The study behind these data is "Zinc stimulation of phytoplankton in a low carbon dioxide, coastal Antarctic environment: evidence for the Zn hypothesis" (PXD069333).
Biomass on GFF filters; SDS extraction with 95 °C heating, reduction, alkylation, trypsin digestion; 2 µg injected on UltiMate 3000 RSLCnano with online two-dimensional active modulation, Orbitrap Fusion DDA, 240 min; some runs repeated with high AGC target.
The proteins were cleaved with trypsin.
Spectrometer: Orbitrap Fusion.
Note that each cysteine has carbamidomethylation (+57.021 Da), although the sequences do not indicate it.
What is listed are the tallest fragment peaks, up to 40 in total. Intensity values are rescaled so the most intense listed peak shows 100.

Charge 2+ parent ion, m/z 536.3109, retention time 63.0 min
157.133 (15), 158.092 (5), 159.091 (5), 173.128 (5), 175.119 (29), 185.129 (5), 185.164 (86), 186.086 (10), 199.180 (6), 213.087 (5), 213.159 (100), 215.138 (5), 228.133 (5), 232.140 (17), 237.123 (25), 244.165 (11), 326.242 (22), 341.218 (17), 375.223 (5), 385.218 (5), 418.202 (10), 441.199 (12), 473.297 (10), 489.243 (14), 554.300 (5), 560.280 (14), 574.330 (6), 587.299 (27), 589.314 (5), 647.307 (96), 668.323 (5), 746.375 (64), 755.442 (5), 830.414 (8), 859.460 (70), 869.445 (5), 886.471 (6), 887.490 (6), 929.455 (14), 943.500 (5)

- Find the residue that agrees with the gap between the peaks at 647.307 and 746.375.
  With a residue mass of 99.068, valine (V) matches the gap of 99.068.

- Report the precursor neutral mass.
  Subtract 1.00728 from the m/z and multiply the result by 2: 1070.607 Da.

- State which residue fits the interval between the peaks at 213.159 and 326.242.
  The residue matching the gap of 113.083 is leucine or isoleucine (L/I), residue mass 113.084.

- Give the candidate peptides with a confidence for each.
  IVIVSAAGEGR
Confidence: 0.99
Also possible: none in contention

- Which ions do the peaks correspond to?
  158.09 = y1-NH3; 175.12 = y1; 185.16 = a2; 213.16 = b2; 232.14 = y2; 326.24 = b3; 418.20 = y4; 489.24 = y5; 560.28 = y6; 647.31 = y7; 746.38 = y8; 859.46 = y9

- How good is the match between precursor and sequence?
  Error in ppm: -1.1 (calculated m/z 536.3115).

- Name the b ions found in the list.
  b2 and b3.

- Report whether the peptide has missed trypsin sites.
  The peptide contains none.

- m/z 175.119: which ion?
  The ion y1 accounts for m/z 175.119: the last residue (R), charge 1+.